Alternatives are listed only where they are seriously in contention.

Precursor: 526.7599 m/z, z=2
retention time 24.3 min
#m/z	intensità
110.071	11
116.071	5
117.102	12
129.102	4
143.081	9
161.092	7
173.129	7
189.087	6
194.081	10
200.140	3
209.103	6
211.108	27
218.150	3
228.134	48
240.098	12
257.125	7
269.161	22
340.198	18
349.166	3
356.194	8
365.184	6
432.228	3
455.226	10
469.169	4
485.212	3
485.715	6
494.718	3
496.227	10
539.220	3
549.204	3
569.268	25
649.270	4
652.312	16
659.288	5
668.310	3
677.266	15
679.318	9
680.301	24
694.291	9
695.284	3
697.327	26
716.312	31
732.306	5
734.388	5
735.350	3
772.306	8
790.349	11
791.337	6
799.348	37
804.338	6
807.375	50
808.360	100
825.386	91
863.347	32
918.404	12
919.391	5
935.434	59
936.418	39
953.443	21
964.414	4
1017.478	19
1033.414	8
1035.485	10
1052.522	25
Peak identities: y2 at 269.161 | y3 at 340.198 | y4 at 455.226 | y5 at 569.268 | y6 at 697.327 | y6^2 at 349.166 | y7 at 825.386 | y8 at 953.443 | b2 at 228.134 | b3 at 356.194 | y6-H2O at 679.318 | y6-NH3 at 680.301 | y7-H2O at 807.375 | y7-NH3 at 808.360 | y8-H2O at 935.434 | y8-NH3 at 936.418 | b2-NH3 at 211.108 | a2 at 200.140 | int. AH at 209.103 | int. QQ at 257.125 | Imm-H at 110.071
First choice: VQQQNDAHL
Estimated confidence: 99%
Modifications: none | Formula: C43H69N15O16 | Bond coverage: 7 of 8 | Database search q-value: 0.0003 | Source protein: NF-kappa-B inhibitor zeta (NFKBIZ, Q9BYH8) | Position in protein: 363-371 | Neutral mass: 1051.505 Da | Order not shown by the fragments: H8-L9

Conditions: The sample was sourced from Homo sapiens. Recorded for this sample: material: primary tumor tissue (colon); clinical group: gastrointestinal stromal tumor; extract: HLA class I peptides (W6/32 immunoprecipitation). Prep note: protease digestion skipped. These spectra were measured on Orbitrap Ascend.